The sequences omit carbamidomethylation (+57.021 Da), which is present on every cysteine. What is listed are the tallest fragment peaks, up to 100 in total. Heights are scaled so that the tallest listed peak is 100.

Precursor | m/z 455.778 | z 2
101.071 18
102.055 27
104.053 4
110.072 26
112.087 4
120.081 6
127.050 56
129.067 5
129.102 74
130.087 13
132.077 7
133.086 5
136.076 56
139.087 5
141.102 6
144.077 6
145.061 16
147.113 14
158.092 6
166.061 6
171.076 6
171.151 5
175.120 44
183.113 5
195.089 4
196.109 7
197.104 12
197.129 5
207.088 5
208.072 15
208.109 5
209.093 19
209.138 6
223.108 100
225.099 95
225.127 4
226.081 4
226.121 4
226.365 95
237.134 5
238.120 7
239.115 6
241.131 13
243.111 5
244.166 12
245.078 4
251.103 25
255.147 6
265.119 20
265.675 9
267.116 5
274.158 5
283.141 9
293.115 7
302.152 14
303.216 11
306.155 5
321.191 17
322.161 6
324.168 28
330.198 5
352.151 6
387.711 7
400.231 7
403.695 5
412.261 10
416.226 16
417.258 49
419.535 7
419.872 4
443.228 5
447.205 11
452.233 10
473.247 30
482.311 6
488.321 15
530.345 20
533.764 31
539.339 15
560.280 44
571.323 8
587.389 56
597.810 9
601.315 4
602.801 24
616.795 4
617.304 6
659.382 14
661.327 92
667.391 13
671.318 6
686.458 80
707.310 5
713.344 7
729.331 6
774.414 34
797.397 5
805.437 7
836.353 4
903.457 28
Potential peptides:
#1 SHVVVITR (secure)
Modified residues: none
Share of listed intensity explained: 22%
Backbone bonds with an ion: 5 of 7
Source protein: Inactive tyrosine-protein kinase PEAK1 (PEAK1, Q9H792)
Location: 1457-1464
Precursor neutral mass: 909.541 Da
Fragment annotation:
- 110.072: immonium H
- 112.087: immonium R-NH3
- 158.092: y1-NH3
- 175.120: y1
- 197.104: a2
- 207.088: b2-H2O
- 225.099: b2
- 306.155: b3-H2O
- 324.168: b3
- 412.261: y7^2
- 488.321: y4
- 587.389: y5
- 686.458: y6

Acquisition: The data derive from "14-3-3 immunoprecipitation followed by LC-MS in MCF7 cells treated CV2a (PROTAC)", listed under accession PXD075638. This sample is of Homo sapiens origin. Experimental condition: strain: MCF7; material: cells; extract: pan-14-3-3 immunoprecipitation. Enzymatic digestion was performed using trypsin. Measured on Orbitrap Exploris 480 (HCD).